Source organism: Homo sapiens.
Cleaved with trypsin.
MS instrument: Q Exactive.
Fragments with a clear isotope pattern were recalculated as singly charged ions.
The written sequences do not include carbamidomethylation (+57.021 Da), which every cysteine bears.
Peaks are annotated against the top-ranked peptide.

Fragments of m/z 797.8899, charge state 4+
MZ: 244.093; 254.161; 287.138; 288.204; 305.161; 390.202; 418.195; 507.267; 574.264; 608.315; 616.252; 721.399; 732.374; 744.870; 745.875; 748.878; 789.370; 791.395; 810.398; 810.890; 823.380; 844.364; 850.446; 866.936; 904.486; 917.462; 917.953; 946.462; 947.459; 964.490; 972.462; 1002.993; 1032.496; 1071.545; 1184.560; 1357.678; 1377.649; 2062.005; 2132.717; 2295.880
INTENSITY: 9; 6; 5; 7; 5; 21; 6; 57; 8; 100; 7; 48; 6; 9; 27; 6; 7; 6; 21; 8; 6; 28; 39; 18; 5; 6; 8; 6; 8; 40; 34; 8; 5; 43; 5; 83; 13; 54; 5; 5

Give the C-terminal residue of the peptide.
R (arginine).

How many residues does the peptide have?
28 residues long.

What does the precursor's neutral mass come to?
First m/z − 1.00728, then × 4: 3187.530 Da.

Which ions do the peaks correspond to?
244.093 internal NE
254.161 b2
305.161 y2-NH3
507.267 y4
608.315 y5
616.252 b5
721.399 y6
745.875 b13^2
810.398 b14^2
823.380 b22^3
844.364 b7
850.446 y7
866.936 b15^2
917.462 b16^2
946.462 y8-H2O
947.459 y8-NH3
964.490 y8
972.462 b8
1002.993 b18^2
1184.560 y10
1377.649 b12
2062.005 b19

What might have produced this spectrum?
{"RPSCDIDKPPPNIELTGNGYNELTGQFR": 0.99}

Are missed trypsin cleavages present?
No missed cleavages.

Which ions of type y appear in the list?
y4, y5, y6, y7, y8 and y10.

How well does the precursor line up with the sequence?
That is an error of -1.6 ppm, since the calculated m/z is 797.8912.